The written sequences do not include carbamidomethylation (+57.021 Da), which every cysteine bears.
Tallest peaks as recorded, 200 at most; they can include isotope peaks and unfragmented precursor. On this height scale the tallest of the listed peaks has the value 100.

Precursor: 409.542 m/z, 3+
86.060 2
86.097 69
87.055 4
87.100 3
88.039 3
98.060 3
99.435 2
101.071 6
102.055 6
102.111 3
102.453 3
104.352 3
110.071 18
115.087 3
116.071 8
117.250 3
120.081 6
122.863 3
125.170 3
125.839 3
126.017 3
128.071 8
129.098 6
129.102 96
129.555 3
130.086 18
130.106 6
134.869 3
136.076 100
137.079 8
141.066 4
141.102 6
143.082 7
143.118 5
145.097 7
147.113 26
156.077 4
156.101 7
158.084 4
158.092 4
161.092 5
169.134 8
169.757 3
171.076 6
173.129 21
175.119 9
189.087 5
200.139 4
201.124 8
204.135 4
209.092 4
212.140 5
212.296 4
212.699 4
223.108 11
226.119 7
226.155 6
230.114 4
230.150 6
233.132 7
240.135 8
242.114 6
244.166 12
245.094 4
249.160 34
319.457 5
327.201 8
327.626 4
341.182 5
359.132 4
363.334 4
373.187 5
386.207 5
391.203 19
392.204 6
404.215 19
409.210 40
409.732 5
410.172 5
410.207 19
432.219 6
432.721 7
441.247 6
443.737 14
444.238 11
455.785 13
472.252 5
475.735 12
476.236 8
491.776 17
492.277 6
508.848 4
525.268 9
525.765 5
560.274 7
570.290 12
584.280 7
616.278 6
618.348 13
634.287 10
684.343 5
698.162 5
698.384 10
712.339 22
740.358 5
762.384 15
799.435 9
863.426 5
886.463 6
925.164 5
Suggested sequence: LYSTKENPM(+15.99)K
How sure: very high
Also possible: none found
Modified residues: oxidation on M9 | Chemical formula: C53H87N13O18S | Theoretical neutral mass: 1225.6013 Da | Cleavages seen: 6 of 9 | Measured neutral mass: 1225.604 Da | Residues whose order the peaks leave open: L1-Y2, E6-N7, P8-M9
Peak labels: 136.076: immonium Y, 129.102: y1-H2O, 86.097: immonium L/I, 249.160: a2, 147.113: y1, 391.203: y3, 130.086: y1-NH3, 762.384: y6, 443.737: y8-CH4SO^2, 570.290: y5-CH4SO, 475.735: y8^2, 444.238: y8-CH4SO^2 iso1, 634.287: y5, 698.384: y6-CH4SO, 799.435: y7-CH4SO, 476.236: y8^2 iso1, 327.201: y3-CH4SO, 137.079: immonium Y iso1, 130.106: y1-H2O iso1, 441.247: y4-CH4SO, 886.463: y8-CH4SO, 432.219: y7^2, 230.150: y2-CH4SO, 392.204: y3 iso1, 616.278: y5-H2O, 102.055: immonium E, 373.187: y3-H2O, 863.426: y7, 87.055: immonium N, 87.100: immonium L/I iso1

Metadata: Sample from Borreliella burgdorferi. Sample conditions: run type: fraction series; strain: B31-5A4; extract: total proteome, high pH reversed-phase fractionation; fraction: fraction 12.